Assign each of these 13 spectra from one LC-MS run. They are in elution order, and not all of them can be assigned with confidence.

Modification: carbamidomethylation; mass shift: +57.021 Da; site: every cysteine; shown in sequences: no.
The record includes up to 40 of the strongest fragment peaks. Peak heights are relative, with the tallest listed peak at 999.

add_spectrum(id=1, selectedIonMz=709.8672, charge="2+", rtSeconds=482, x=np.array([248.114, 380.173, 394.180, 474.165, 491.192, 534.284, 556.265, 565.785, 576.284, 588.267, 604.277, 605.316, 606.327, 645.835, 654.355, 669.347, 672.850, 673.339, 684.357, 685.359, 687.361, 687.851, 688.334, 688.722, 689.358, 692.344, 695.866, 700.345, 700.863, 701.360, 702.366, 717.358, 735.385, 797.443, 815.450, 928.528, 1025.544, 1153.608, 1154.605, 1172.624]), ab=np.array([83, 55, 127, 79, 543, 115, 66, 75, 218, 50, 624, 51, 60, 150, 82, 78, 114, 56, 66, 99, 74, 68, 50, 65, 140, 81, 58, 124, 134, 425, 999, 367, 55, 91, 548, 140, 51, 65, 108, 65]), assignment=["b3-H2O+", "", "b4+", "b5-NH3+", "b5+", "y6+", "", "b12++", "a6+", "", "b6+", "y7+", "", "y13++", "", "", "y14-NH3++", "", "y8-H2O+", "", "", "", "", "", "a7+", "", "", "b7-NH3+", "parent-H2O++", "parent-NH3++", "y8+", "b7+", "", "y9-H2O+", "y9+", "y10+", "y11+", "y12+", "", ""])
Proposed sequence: GAHQN[Ammonia-loss]IIPASTGAAK (75%)

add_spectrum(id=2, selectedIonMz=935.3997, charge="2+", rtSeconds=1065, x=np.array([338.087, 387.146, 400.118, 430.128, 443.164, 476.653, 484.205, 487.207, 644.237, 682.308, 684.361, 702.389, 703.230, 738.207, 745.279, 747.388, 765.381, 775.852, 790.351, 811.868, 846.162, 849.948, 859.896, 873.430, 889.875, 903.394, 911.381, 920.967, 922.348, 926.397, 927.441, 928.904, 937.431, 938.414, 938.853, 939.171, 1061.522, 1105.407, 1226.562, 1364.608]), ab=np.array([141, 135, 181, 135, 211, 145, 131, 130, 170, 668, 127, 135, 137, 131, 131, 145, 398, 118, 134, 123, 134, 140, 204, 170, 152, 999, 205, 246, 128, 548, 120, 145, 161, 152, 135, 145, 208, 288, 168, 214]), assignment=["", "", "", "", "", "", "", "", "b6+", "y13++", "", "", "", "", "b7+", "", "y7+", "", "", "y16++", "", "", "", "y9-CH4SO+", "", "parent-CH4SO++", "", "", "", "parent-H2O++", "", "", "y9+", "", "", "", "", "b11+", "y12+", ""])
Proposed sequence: SCTSAHTSTGDGTAM[Oxidation]ITR (85%)

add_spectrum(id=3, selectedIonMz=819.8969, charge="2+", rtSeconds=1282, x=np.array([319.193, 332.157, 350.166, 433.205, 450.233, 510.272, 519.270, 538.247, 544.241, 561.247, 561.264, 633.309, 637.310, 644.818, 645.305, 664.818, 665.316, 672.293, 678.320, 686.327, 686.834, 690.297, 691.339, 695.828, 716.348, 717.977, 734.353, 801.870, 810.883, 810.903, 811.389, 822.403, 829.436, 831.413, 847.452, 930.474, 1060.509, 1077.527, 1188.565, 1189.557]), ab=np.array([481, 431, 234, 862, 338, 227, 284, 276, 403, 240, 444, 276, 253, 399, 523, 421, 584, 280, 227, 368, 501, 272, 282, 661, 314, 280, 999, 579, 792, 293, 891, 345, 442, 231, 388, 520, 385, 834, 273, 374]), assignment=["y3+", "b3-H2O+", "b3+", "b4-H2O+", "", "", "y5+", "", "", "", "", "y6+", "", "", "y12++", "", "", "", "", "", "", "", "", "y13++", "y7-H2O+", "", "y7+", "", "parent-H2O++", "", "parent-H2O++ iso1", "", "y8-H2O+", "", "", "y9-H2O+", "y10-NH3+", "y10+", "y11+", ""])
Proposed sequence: TFTTQ[Ammonia-loss]ETITNAETAK (35%)

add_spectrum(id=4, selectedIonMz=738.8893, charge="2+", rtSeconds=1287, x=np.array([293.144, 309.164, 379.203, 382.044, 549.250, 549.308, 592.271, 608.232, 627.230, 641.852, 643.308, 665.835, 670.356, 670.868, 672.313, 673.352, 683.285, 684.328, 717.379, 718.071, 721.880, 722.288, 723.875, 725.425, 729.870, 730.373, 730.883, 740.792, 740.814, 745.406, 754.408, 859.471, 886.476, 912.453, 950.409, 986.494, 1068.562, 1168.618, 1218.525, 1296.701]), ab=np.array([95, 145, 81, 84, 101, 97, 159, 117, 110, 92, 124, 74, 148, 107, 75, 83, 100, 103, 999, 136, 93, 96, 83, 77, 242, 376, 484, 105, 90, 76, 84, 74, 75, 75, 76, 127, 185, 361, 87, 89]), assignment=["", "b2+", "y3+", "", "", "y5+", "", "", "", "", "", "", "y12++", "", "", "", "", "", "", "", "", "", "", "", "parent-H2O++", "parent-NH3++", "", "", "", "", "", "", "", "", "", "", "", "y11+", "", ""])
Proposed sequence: HK[Carbamyl]TGPNLHGLFGR (35%)

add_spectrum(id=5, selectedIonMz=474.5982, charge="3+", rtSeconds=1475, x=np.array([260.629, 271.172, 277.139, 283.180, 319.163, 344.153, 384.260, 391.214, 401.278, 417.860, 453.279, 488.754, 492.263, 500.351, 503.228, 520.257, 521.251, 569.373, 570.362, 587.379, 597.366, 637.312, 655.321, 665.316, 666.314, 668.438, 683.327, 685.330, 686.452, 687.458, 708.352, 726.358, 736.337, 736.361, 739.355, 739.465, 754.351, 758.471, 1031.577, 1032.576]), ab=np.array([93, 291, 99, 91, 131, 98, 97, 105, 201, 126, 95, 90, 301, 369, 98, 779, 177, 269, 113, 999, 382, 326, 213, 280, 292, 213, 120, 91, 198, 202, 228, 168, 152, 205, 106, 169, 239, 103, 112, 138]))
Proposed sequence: no confident match

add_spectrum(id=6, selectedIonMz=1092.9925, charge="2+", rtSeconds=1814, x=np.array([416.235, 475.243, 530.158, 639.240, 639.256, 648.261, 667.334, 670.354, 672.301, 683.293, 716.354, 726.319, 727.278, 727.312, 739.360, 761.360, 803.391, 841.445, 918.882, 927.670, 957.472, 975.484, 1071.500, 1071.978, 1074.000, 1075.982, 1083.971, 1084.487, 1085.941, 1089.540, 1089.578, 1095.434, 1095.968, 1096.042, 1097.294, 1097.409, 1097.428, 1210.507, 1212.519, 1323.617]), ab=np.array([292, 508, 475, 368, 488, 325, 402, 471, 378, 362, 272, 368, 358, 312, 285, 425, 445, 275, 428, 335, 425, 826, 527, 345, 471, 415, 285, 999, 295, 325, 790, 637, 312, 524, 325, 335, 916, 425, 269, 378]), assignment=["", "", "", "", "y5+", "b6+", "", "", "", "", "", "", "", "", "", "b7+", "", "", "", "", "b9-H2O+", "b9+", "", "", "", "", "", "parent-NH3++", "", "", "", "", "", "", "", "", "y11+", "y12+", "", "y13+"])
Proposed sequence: ATSK[Carbamyl]GCITIIGGGDTATCCAK (35%)

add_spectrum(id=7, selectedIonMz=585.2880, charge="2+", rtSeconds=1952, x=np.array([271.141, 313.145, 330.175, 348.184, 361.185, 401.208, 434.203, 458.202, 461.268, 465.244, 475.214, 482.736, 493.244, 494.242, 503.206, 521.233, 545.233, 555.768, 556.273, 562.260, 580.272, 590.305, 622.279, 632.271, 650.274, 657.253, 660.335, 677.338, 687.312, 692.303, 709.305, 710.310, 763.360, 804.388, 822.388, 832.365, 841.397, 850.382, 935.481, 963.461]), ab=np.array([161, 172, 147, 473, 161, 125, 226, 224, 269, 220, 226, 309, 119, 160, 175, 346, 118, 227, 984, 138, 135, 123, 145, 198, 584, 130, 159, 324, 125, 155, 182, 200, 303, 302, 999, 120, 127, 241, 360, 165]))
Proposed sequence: not identified

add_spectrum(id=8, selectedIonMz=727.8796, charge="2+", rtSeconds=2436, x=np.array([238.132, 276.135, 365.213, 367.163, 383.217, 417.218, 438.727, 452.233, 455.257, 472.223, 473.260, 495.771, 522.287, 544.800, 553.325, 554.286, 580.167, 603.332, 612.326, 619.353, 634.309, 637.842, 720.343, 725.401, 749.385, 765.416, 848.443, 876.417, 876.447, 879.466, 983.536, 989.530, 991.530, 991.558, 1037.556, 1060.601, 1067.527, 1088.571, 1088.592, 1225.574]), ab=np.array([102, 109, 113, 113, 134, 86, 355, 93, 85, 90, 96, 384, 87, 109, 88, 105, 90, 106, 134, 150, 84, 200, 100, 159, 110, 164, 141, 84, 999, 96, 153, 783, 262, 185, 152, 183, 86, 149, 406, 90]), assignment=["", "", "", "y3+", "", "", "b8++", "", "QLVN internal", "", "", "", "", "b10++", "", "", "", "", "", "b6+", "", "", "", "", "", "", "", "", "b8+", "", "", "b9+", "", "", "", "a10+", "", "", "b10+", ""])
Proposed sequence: VHPALTEQLVNAY (50%)

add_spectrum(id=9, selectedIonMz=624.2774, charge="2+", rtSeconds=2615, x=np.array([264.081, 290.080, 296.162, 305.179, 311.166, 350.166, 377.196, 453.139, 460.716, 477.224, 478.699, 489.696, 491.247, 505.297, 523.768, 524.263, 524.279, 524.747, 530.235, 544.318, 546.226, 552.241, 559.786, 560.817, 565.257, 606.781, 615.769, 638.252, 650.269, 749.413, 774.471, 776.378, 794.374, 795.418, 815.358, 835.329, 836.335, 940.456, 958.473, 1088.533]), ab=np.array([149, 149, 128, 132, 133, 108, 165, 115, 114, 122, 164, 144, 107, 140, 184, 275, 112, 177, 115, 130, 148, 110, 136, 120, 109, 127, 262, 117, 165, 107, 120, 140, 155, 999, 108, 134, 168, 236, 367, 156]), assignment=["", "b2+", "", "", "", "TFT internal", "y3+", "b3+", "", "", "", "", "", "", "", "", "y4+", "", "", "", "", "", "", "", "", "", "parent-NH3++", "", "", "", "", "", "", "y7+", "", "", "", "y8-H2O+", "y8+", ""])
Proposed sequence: CEYGLTFTEK (60%)

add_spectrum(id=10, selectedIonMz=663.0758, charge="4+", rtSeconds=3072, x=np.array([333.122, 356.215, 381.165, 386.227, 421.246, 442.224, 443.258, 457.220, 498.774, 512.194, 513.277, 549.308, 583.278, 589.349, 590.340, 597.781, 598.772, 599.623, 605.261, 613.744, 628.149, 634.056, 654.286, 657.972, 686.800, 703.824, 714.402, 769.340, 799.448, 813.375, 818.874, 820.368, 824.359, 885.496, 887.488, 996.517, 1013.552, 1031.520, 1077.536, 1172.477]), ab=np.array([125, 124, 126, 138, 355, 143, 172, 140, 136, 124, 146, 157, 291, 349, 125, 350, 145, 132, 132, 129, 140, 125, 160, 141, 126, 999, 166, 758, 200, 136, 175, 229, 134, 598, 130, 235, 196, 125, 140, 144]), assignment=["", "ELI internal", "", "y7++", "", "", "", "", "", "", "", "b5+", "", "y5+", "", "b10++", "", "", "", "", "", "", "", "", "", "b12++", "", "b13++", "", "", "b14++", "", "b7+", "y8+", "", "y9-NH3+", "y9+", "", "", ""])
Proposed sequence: VHAIQCDVRDPDMVQNT[Dehydrated]VSELIK (35%)

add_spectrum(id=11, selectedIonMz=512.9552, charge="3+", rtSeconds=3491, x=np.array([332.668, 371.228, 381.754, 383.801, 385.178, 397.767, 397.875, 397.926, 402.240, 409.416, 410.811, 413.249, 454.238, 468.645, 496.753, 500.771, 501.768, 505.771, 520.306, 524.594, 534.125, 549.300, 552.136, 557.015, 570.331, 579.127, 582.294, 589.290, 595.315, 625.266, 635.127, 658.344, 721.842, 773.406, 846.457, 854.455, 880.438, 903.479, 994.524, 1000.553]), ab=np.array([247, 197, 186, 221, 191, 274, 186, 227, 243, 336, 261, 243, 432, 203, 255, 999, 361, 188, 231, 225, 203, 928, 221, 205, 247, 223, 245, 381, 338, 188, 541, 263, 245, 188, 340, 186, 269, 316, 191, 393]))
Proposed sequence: unidentified

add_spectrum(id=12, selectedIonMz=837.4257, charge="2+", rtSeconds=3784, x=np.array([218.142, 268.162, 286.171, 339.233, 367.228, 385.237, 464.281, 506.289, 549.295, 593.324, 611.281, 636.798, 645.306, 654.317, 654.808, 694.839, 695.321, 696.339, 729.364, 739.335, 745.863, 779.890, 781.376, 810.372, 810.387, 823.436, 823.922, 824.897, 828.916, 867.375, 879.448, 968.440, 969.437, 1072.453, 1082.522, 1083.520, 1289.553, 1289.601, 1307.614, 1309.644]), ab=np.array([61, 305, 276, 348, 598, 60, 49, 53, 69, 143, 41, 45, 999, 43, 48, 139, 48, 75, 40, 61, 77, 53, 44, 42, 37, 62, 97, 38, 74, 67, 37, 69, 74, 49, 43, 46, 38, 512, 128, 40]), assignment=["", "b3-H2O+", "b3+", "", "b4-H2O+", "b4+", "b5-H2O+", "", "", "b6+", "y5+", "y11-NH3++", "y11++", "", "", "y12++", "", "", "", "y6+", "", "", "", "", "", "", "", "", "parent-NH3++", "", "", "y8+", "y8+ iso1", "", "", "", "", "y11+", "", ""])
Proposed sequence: ALTVPE[Dehydrated]LTQQMFDAK (35%)

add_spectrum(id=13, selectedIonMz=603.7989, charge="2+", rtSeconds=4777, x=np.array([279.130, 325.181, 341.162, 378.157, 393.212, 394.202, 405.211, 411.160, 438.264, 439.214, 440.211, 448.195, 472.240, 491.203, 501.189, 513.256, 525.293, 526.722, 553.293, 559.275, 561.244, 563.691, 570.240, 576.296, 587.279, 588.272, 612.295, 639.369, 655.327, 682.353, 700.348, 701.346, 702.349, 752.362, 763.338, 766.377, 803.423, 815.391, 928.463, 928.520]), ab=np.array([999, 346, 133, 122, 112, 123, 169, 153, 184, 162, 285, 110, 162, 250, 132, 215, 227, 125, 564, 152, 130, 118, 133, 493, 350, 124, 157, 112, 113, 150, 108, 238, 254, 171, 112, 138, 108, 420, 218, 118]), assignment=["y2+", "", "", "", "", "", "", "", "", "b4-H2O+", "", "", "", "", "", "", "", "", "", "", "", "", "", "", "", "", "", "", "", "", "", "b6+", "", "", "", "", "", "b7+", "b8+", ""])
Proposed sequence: LDLDFPNLPY (45%)

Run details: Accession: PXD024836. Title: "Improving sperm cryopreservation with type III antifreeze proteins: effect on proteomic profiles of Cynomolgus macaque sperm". The study asks how antifreeze protein III (AFP III) protects cynomolgus macaque sperm during cryopreservation. Sperm proteomes of three groups were compared: fresh sperm, sperm frozen-thawed without AFP III, and sperm frozen-thawed with 0.1 µg/ml AFP III. Recorded for this sample: organism: Macaca fascicularis; material: sperm. Digested with trypsin. The instrument was timsTOF Pro.